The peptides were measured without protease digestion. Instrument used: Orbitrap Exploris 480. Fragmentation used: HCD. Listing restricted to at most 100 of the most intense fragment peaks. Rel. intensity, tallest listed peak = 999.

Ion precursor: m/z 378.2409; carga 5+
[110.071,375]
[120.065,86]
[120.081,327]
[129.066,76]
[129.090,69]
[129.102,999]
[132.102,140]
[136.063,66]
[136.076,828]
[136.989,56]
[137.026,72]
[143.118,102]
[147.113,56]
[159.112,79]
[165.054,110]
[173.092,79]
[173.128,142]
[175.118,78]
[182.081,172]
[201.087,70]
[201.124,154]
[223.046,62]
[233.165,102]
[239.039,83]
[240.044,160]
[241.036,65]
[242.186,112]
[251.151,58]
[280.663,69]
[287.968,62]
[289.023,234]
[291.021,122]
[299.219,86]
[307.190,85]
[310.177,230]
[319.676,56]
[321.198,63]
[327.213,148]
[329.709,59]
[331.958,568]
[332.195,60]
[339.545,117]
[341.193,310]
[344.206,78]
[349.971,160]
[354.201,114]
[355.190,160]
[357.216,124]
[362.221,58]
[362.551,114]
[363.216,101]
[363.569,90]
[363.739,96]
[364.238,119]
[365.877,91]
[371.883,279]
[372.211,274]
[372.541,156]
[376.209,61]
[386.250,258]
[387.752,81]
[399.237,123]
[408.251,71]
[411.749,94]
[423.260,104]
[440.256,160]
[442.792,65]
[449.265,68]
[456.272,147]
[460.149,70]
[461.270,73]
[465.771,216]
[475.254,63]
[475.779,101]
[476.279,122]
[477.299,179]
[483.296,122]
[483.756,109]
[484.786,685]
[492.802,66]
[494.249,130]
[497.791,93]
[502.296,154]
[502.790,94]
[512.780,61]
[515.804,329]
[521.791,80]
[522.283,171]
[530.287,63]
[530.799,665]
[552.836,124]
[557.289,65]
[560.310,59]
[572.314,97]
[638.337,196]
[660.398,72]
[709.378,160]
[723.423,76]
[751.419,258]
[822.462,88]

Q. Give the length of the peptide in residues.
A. Number of residues: 16.

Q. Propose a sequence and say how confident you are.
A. RGIIKSKGYILQAKRR
Conf.: confident

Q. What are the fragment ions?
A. immonium Y (136.08) | y6 2+ (386.25) | b3 (327.21) | y9 2+ (552.84) | y12 3+ (483.30) | a3 (299.22) | y1 (175.12) | y11 2+ (660.40) | y7 2+ (442.79) | y5-NH3 2+ (321.20) | y5 2+ (329.71)

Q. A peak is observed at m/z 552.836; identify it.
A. That peak, m/z 552.836, is y9 2+: the last 9 residues (GYILQAKRR), charge 2+.

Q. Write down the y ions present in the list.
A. y1, y5, y6, y7, y9, y11 and y12.

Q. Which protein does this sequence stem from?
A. Glutamate--cysteine ligase regulatory subunit (GCLM, P48507, Homo sapiens), residues 257 to 272.